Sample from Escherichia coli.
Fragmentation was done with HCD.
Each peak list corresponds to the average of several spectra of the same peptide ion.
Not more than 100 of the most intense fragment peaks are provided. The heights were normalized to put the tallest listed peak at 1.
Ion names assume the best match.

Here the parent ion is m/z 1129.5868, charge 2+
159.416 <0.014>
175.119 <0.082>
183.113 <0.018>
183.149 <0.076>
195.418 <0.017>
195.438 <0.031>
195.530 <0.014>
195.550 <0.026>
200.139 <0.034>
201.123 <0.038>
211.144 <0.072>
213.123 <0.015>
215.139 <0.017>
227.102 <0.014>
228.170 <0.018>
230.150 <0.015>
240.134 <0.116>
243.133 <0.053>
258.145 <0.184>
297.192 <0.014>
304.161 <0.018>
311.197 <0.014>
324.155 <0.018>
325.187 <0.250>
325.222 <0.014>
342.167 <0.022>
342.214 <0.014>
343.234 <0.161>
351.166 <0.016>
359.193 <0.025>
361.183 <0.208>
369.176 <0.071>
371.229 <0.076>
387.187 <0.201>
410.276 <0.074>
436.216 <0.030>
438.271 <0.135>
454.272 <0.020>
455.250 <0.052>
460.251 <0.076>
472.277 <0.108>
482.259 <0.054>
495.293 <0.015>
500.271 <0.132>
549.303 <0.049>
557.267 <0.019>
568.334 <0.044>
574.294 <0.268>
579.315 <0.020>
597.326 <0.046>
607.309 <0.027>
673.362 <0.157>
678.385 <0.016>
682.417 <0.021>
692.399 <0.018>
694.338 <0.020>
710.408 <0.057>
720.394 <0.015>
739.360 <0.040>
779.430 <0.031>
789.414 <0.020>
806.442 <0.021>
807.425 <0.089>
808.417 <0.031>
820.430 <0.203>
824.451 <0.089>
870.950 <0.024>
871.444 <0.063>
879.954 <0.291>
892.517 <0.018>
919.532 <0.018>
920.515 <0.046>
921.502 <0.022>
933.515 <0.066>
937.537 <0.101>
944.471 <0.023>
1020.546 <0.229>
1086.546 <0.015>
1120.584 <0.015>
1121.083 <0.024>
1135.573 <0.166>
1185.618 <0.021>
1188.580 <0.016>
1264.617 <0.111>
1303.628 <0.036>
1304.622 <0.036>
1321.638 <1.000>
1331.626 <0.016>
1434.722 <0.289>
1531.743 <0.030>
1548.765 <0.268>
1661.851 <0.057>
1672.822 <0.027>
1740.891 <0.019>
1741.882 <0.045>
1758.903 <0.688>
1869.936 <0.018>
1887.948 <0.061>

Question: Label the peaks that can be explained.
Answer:
y1: 175.119
y2: 304.161
y3: 361.183
y4: 460.251
y5: 574.294
y6: 673.362
y7: 820.430
y8: 933.515
y9: 1020.546
y10: 1135.573
y11: 1264.617
y12: 1321.638
y13: 1434.722
y14: 1548.765
y15: 1661.851
y16: 1758.903
y16^2: 879.954
y17: 1887.948
y17^2: 944.471
b2: 201.123
b3: 258.145
b4: 371.229
b5: 500.271
b6: 597.326
b7: 710.408
b8: 824.451
b9: 937.537
y5-NH3: 557.267
y12-H2O: 1303.628
y12-NH3: 1304.622
y14-NH3: 1531.743
y16-H2O: 1740.891
y16-NH3: 1741.882
y16-H2O^2: 870.950
y16-NH3^2: 871.444
y17-H2O: 1869.936
b2-H2O: 183.113
b3-H2O: 240.134
b5-H2O: 482.259
b6-H2O: 579.315
b7-H2O: 692.399
b8-H2O: 806.442
b8-NH3: 807.425
b9-H2O: 919.532
b9-NH3: 920.515
a3: 230.150
a4: 343.234
a5: 472.277
a7: 682.417
parent-H2O^2: 1120.584
parent-NH3^2: 1121.083
internal-PL-CO: 183.149
internal-PL: 211.144
internal-LE-CO: 215.139
internal-EP: 227.102
internal-LE: 243.133
internal-PLN: 325.187
internal-SGLE: 387.187
internal-PLNI: 438.271
internal-PLNIG: 495.293
b8-NH3 13C: 808.417

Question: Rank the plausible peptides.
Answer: LSGLEPLNIGEDSLFVNVGER
Certainty: very strong

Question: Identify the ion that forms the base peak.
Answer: It is y12 at m/z 1321.638: the last 12 residues (GEDSLFVNVGER), charge 1+.

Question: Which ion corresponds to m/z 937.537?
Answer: The annotation at m/z 937.537 is b9, which stands for the first 9 residues (LSGLEPLNI), charge 1+.

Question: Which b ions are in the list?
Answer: b2, b3, b4, b5, b6, b7, b8 and b9.

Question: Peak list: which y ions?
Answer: y1, y2, y3, y4, y5, y6, y7, y8, y9, y10, y11, y12, y13, y14, y15, y16 and y17.